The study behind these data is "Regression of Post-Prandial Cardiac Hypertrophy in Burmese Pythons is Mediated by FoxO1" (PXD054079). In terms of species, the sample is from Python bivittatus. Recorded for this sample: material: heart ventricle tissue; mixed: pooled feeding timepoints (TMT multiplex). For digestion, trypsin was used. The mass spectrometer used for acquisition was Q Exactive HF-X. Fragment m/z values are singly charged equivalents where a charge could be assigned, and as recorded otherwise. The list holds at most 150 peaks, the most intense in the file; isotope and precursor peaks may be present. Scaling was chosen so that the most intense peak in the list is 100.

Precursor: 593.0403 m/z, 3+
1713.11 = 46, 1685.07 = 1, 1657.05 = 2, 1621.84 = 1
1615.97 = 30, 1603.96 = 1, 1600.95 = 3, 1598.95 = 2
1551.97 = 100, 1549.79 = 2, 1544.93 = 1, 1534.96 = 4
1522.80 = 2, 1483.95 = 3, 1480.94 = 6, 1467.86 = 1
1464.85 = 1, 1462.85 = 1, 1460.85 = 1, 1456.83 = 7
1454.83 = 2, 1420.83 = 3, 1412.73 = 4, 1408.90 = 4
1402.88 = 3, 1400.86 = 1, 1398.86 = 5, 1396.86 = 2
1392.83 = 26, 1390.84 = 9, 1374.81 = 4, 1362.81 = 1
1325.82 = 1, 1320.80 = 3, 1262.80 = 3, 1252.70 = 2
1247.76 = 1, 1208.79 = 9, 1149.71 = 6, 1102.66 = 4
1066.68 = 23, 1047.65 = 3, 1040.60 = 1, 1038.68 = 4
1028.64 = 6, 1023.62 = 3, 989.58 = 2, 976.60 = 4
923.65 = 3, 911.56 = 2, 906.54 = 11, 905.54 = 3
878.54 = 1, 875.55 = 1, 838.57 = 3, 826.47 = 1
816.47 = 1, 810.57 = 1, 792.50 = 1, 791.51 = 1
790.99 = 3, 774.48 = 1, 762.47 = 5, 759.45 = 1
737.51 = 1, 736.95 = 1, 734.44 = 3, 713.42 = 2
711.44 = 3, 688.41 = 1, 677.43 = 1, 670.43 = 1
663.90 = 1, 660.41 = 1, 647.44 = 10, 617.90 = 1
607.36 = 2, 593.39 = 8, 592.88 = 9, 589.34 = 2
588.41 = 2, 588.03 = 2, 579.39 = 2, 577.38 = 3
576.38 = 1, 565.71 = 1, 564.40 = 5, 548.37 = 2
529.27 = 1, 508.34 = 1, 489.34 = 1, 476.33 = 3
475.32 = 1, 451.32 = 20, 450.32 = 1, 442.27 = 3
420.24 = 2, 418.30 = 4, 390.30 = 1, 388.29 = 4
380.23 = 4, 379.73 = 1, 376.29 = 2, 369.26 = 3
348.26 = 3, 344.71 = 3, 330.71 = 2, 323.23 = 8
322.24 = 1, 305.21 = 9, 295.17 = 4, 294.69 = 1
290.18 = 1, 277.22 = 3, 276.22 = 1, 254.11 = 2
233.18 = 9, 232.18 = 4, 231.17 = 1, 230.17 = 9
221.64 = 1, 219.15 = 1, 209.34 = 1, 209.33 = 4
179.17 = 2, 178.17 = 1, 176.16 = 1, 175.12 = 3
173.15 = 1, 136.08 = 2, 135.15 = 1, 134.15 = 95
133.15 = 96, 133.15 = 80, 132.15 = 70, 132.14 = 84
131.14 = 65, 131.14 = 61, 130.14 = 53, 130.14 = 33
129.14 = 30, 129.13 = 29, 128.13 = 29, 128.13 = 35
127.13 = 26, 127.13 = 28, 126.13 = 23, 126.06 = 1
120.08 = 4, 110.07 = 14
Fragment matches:
* 451.32 = y1 +K[+304.2071]
* 564.40 = y2 +I
* 711.44 = y3 +M[+15.9949]
* 826.47 = y4 +D
* 1040.60 = y6 +TL
* 737.51 = b1 +[+304.2071]-K[+304.2071]
* 369.26 = b1++
* 838.57 = b2 +T
* 476.33 = b3++ +L
* 1066.68 = b4 +D
* 607.36 = b5++ +M[+15.9949]
* 663.90 = b6++ +I
* 647.44 = y3-CH4SO
* 762.47 = y4-CH4SO
* 875.55 = y5-CH4SO
* 976.60 = y6-CH4SO
* 1149.71 = b5-CH4SO
* 1262.80 = b6-CH4SO
* 810.57 = a2
* 923.65 = a3
* 1038.68 = a4
* 305.21 = intact tag
* 126.13 = reporter ion
* 127.13 = reporter ion
* 127.13 = reporter ion
* 128.13 = reporter ion
* 128.13 = reporter ion
* 129.13 = reporter ion
* 129.14 = reporter ion
* 130.14 = reporter ion
* 130.14 = reporter ion
* 131.14 = reporter ion
* 131.14 = reporter ion
* 132.14 = reporter ion
* 132.15 = reporter ion
* 133.15 = reporter ion
* 133.15 = reporter ion
* 134.15 = reporter ion
* 135.15 = reporter ion
Proposed sequence: [+304.2071]-K[+304.2071]TLDM[+15.9949]IK[+304.2071]
Match confidence: probable, 90%
Calculated mass: 1776.1001 Da | Source protein: Endoplasmin (HSP90B1, A0A9F2R6Z0) | Taxon: Python bivittatus | Measured neutral mass: 1776.099 Da